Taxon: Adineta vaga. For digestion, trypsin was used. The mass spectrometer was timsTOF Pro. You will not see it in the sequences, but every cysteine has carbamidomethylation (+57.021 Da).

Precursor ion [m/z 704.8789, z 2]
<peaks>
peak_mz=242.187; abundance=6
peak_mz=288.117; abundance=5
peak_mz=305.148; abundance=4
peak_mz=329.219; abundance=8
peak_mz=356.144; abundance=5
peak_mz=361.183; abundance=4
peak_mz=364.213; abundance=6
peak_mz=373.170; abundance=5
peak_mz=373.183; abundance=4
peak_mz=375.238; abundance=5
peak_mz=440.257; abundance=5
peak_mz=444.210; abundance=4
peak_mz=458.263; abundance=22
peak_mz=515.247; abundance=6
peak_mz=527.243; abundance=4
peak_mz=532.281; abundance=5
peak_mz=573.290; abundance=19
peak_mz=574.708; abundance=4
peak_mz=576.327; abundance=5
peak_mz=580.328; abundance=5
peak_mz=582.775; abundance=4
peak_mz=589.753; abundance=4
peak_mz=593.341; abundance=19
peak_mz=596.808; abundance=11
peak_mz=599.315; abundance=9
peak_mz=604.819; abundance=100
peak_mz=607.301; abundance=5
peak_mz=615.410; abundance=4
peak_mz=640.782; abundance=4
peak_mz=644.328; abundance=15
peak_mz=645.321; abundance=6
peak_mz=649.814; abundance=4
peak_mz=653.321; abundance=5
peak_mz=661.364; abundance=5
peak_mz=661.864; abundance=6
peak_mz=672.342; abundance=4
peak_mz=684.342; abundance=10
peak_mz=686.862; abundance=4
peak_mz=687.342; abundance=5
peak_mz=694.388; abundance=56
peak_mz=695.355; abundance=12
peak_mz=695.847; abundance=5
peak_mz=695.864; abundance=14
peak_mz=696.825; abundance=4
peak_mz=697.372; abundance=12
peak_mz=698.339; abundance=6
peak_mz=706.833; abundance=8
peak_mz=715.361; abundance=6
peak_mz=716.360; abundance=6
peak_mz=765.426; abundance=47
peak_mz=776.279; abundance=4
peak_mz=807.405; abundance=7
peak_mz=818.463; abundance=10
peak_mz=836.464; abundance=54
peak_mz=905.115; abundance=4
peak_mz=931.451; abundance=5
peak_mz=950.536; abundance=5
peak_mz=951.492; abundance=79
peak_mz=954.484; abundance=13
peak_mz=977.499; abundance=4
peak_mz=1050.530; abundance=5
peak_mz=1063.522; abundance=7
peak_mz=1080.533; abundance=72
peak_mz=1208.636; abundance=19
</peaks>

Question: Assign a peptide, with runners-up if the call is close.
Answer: SLKEDAATFASLR (prob. 0.99)

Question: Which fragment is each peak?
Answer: 242.187 LK internal; 329.219 b3; 373.170 KED internal; 375.238 y3; 440.257 b4-18; 444.210 KEDA internal; 458.263 b4; 573.290 b5; 593.341 y5; 604.819 y11(2+); 644.328 b6; 661.364 y12(2+); 661.864 y12(2+) M+1; 694.388 y6; 695.864 prec-18(2+); 698.339 b7-17; 715.361 b7; 765.426 y7; 818.463 y8-18; 836.464 y8; 951.492 y9; 1063.522 y10-17; 1080.533 y10; 1208.636 y11

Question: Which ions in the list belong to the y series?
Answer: y3, y5, y6, y7, y8, y9, y10, y11 and y12.

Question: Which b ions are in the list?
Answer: b3, b4, b5, b6 and b7.

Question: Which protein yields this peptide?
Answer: Protein bicaudal D (EDS130_LOCUS15639, A0A814HZB4, Adineta ricciae), residues 610 to 622; number of other genes with the same peptide: 18.

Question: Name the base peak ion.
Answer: m/z 604.819 is y11(2+): the last 11 residues (KEDAATFASLR), charge 2+.